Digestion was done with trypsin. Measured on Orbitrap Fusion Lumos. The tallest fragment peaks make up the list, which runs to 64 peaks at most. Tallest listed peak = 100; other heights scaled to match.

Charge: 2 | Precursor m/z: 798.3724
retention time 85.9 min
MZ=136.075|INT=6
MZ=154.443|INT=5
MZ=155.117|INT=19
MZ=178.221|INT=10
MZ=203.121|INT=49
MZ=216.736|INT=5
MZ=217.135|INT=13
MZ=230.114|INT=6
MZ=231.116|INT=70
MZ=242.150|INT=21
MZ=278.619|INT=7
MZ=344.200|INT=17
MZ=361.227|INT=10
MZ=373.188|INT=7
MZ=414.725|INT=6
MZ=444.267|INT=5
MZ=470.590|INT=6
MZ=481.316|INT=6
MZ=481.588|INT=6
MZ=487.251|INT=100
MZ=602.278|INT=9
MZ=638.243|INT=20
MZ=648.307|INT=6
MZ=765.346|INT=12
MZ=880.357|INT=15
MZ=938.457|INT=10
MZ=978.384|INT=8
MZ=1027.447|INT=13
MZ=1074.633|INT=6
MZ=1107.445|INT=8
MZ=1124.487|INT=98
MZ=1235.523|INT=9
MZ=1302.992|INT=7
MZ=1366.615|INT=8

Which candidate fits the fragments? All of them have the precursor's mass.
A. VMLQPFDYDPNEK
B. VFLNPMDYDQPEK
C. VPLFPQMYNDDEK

It's A: VMLQPFDYDPNEK.

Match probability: 99%
Ions assigned:
136.075  Y immonium
203.121  a2
231.116  b2
242.150  int. LQ
344.200  b3
373.188  int. MLQ
487.251  y4
602.278  y5
638.243  int. PFDYD
765.346  y6
1124.487  y9
1235.523  y10-NH3